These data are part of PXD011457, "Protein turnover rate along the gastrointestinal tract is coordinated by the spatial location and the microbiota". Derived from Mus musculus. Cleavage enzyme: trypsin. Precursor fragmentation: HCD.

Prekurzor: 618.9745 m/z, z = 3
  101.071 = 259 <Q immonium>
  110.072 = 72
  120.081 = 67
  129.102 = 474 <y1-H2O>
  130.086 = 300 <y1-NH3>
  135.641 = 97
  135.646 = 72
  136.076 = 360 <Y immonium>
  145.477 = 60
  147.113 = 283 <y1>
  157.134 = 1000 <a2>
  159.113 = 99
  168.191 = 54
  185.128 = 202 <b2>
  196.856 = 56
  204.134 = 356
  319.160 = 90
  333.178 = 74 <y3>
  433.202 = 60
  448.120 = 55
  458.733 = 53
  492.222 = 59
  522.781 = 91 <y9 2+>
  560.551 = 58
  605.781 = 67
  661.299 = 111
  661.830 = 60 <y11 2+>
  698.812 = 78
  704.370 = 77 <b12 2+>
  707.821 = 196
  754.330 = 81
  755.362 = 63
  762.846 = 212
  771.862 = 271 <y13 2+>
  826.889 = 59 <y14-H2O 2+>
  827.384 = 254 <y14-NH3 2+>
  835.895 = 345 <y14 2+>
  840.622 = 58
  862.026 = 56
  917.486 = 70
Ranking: {"ALQGYYDVRRANDADK": "90%"}
Modifications: none
Molecular formula: C79H123N25O27
Calculated mass: 1853.9020 Da
Share of listed intensity explained: 64%
Bond coverage: 7 of 15
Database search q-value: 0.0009
Taxon: Mus musculus
Stretches of unproven order: A1-L2, G4-Y5, Y6-D7, V8-N12, A14-D15